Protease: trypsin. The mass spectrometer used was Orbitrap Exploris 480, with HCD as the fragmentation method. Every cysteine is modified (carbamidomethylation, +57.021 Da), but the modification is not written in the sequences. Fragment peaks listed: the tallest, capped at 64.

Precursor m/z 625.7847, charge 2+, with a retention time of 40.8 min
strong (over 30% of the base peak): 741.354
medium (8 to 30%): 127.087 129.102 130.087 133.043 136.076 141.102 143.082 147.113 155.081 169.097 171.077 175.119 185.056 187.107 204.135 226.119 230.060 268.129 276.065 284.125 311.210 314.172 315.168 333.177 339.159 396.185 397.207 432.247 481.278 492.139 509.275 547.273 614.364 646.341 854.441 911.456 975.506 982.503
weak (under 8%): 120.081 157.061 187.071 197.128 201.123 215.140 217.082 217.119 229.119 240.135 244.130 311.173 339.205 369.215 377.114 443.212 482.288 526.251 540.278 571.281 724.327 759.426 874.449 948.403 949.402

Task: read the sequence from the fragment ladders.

In neutral form, the 2+ precursor at m/z 625.7847 has a mass of 1249.555 Da.

Starting from water plus a proton (19.018), the y series reads from the C-terminus:
y1 147.113: +128.095 = K
y2 204.135: +57.022 = G
y3 333.177: +129.042 = E
y4 432.247: +99.070 = V
y5 547.273: +115.026 = D
y6 646.341: +99.068 = V
y7 759.426: +113.085 = L/I
y8 874.449: +115.023 = D
y9 975.506: +101.057 = T
Last y -> MH+ (whole peptide): 275.06 = tentatively C(+57.02) + D, order unknown

From the N-terminus, the b series, with one proton (1.007) as its origin:
b2 276.065: +275.058 = tentatively C(+57.02) + D, order unknown
b3 377.114: +101.049 = T
b4 492.139: +115.025 = D

Together the steps give <275.058>TDLVDVEGK, with each open stretch written as its mass. Each L may be isoleucine.

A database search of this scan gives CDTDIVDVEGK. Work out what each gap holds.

275.058 = C(cam)D (calculated 275.058)
Calculated mass 1249.550 Da; observed 1249.555 Da.

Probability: 99%
What each peak is: y1-H2O (129.102), y6 (646.341), y2 (204.135), b2 (276.065), a1 (133.043), y5 (547.273), y1 (147.113), y3 (333.177), y3-H2O (315.168), y9 (975.506), y4 (432.247), b4 (492.139), int. VDV (314.172), y1-NH3 (130.087), y2-NH3 (187.107), y8 (874.449), y7 (759.426), b3 (377.114), int. DIVD (443.212)